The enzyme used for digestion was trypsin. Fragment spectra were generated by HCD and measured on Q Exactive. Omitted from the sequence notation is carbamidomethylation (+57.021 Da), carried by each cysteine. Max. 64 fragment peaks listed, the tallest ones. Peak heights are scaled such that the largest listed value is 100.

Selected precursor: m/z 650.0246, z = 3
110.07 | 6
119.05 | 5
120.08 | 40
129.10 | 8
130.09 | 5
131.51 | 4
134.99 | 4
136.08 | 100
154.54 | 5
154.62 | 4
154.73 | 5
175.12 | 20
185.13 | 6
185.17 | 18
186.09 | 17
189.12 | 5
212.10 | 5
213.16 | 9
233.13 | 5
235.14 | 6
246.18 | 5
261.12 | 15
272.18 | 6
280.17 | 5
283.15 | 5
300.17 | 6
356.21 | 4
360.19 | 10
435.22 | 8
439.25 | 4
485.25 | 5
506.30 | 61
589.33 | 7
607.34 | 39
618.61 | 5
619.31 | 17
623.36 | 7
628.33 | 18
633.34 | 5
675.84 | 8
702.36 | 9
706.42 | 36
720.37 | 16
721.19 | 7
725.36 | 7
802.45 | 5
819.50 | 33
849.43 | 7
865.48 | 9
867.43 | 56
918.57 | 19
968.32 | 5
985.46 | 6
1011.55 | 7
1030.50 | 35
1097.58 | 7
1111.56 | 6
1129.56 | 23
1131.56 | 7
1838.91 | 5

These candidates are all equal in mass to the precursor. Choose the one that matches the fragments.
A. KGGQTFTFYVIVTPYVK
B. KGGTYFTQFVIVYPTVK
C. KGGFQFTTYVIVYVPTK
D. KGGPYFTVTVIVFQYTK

A. Series b and y, matched ions: 11 for A, 7 for B, 7 for C and 0 for D.

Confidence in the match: very high, 99%
Matched peaks:
| m/z | ion |
|---|---|
| 120.08 | F immonium |
| 129.10 | y1-H2O |
| 130.09 | y1-NH3 |
| 136.08 | Y immonium |
| 185.17 | int VI-CO |
| 186.09 | int GQ |
| 213.16 | int VI |
| 233.13 | int PY-CO |
| 246.18 | y2 |
| 261.12 | int PY |
| 360.19 | int PYV |
| 506.30 | y4 |
| 589.33 | y5-H2O |
| 607.34 | y5 |
| 619.31 | b6 |
| 702.36 | b7-H2O |
| 706.42 | y6 |
| 720.37 | b7 |
| 819.50 | y7 |
| 849.43 | b8-H2O |
| 867.43 | b8 |
| 918.57 | y8 |
| 1030.50 | b9 |
| 1111.56 | b10-H2O |
| 1129.56 | b10 |